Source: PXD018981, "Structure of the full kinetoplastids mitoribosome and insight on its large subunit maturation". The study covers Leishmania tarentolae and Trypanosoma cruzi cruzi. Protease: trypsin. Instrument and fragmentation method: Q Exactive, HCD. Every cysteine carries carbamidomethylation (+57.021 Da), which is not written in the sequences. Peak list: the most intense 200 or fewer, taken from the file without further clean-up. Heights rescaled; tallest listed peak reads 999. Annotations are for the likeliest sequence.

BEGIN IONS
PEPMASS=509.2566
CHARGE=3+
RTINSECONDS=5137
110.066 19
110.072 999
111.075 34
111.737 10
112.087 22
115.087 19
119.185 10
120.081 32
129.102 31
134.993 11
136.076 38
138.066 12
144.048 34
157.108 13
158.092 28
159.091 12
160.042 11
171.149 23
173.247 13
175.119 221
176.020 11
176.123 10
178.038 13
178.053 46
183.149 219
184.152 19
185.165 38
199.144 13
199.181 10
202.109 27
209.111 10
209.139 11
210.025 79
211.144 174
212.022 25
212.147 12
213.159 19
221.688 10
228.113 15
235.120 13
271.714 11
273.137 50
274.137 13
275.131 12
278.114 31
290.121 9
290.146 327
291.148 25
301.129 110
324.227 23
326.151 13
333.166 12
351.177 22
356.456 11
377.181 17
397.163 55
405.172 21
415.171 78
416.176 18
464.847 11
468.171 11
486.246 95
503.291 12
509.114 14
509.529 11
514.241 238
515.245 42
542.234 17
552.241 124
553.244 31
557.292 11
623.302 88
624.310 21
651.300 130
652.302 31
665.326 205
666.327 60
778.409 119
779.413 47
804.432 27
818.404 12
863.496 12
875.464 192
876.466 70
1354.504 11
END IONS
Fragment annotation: y1 (175.119); y2 (290.146); y3 (405.172); y4 (552.241); y5 (665.326); y5(2+) (333.166); y6 (778.409); y7 (875.464); b2 (301.129); b3 (415.171); b4 (514.241); b5 (651.300); b5(2+) (326.151); y1-H2O (157.108); y1-NH3 (158.092); b3-H2O (397.163); a2 (273.137); a4 (486.246); a5 (623.302); int PL-CO (183.149); int PL (211.144); int HP (235.120); int YN (278.114); int PLI (324.227); int NVH (351.177); int YNV (377.181); immonium H (110.072); immonium R-NH3 (112.087); immonium F (120.081); immonium Y (136.076); immonium H M+1 (111.075); y1 M+1 (176.123); int PL-CO M+1 (184.152); int PL M+1 (212.147); y2 M+1 (291.148); b3 M+1 (416.176); b4 M+1 (515.245); y4 M+1 (553.244); a5 M+1 (624.310); b5 M+1 (652.302); y5 M+1 (666.327); y6 M+1 (779.413); y7 M+1 (876.466)
Proposed peptides: {"HYNVHPLIFDDR": 0.99}
Mods: none; Chemical formula: C70H100N20O19; Calculated mass: 1524.7474 Da; Intensity explained: 85%; Bonds covered: 10 of 11; From protein: TRUD domain-containing protein (LtaPh_1112700, A0A640KAZ6); Location: 217-228; Taxon: Leishmania tarentolae